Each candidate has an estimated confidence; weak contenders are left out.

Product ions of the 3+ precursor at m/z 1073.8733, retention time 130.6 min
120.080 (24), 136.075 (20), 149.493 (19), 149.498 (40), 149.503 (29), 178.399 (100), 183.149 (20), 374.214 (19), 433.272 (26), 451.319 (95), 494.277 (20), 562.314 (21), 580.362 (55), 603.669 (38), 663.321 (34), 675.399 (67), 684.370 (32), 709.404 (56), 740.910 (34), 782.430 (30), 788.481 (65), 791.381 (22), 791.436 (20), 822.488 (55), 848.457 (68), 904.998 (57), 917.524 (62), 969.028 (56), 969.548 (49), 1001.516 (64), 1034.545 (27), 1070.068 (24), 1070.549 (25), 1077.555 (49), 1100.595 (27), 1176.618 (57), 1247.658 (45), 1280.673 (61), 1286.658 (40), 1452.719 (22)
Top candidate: (tmtpro)-QELIEC(cam)VANSDEQLGEMFLEEK(tmtpro) (very high)
Modifications: a TMTpro tag on the N-terminus, carbamidomethylation on C6 and a TMTpro tag on K22 | Formula: C126[13C]14H225N29[15N]4O48S2 | Mass error: +0.3 ppm | Bonds covered: 15 of 21 | Protein match: Elongation factor G, mitochondrial (GFM1, Q96RP9) | Residues: 251-272 | Neutral mass: 3218.598 Da | Stretches of unproven order: N9-L14, G15-E16
Labelled peaks:
120.080 (24) imm F, 136.075 (20) ?, 149.493 (19) ?, 149.498 (40) ?, 149.503 (29) ?, 178.399 (100) ?, 183.149 (20) ?, 374.214 (19) ?, 433.272 (26) b_1+, 451.319 (95) y_1+, 494.277 (20) ?, 562.314 (21) b_2+, 580.362 (55) y_2+, 603.669 (38) ?, 663.321 (34) ?, 675.399 (67) b_3+, 684.370 (32) ?, 709.404 (56) y_3+, 740.910 (34) ?, 782.430 (30) ?, 788.481 (65) b_4+, 791.381 (22) ?, 791.436 (20) ?, 822.488 (55) y_4+, 848.457 (68) ?, 904.998 (57) ?, 917.524 (62) b_5+, 969.028 (56) ?, 969.548 (49) y_5+, 1001.516 (64) ?, 1034.545 (27) ?, 1070.068 (24) ?, 1070.549 (25) ?, 1077.555 (49) b_6+, 1100.595 (27) y_6+, 1176.618 (57) b_7+, 1247.658 (45) b_8+, 1280.673 (61) ?, 1286.658 (40) y_8+, 1452.719 (22) ?

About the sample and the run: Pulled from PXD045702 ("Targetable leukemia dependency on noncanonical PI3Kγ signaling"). Derived from Homo sapiens. Urea lysis, reduction/alkylation, LysC/trypsin digestion, TMTpro-18plex labelling, Fe-NTA phosphopeptide enrichment (mini-phos), StageTip desalting; nanoLC on Accucore C18 column, Orbitrap Fusion Lumos with FAIMSpro, high-resolution MS2. Conditions of this sample: extract: phosphopeptide enrichment (Fe-NTA). Proteins were cut into peptides with trypsin. Spectra were recorded on Orbitrap Fusion Lumos using HCD fragmentation.